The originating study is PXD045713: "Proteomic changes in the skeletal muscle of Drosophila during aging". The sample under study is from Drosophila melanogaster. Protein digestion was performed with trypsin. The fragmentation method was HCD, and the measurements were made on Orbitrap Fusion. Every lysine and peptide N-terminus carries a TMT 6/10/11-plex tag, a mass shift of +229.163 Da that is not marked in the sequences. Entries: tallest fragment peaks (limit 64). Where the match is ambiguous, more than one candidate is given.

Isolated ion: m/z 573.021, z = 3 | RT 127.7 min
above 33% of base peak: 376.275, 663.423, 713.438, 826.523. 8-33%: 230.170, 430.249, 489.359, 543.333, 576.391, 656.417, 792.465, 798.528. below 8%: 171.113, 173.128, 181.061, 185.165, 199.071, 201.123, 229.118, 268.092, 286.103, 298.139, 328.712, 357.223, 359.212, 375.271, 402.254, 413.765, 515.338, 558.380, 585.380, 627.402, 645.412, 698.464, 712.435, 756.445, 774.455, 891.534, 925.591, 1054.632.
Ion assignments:
- 376.275: y1 +K
- 489.359: y2 +L
- 576.391: y3 +S
- 663.423: y4 +S
- 792.465: y5 +E
- 891.534: y6 +V
- 359.212: b1 +E
- 430.249: b2 +A
- 543.333: b3 +I
- 656.417: b4 +L
- 713.438: b5 +G
- 826.523: b6 +L
- 925.591: b7 +V
- 1054.632: b8 +E
- 558.380: y3-H2O
- 645.412: y4-H2O
- 774.455: y5-H2O
- 402.254: a2
- 515.338: a3
- 798.528: a6
- 171.113: LG internal
- 173.128: SL-CO internal
- 201.123: SL internal
- 229.118: VE internal
- 230.170: intact tag
Putative peptide: EAILGLVESSLK
Probability: 99%
Other candidates: none found
PTMs: only the fixed ones | Formula: C72[13C]8H139N15[15N]2O23 | Theoretical neutral mass: 1716.0439 Da | Matched intensity: 94% | Cleavages seen: 11 of 11 | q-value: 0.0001 | Residues the ladder does not order: none